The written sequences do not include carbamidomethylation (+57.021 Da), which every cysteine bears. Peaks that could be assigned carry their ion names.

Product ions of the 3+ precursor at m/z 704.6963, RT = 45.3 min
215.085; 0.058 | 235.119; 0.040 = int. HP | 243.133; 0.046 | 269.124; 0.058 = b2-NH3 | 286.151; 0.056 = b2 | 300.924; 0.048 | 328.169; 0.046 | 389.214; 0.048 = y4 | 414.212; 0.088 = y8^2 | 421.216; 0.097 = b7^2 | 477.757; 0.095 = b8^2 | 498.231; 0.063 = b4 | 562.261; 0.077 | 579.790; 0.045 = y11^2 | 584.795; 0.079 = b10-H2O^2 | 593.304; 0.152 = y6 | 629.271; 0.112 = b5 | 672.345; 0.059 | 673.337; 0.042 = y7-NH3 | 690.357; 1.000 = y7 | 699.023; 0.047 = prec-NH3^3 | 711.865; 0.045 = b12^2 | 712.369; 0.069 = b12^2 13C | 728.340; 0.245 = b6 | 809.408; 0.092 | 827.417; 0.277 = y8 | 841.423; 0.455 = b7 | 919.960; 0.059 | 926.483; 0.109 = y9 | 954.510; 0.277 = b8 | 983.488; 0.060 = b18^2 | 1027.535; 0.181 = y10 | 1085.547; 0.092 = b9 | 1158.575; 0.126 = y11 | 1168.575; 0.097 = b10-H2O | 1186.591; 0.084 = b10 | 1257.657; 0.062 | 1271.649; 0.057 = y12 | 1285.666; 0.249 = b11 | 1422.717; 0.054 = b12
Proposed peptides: {"ERPDMVLIMTVHPGFGGQK": "99%"}
Modifications: none; Elemental formula: C93H150N26O26S2; Error: +0.7 ppm; Explained intensity: 89%; Cleavages seen: 13 of 18; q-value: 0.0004; Precursor neutral mass: 2111.067 Da

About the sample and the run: Experimental condition: organism: Botrytis cinerea; strain: B05.10; material: mycelium; genotype: wild type; medium: YEPD; extract: anti-lactyllysine enriched tryptic peptides. Protease for the digest: trypsin. Precursors were fragmented using HCD; instrument: Q Exactive HF.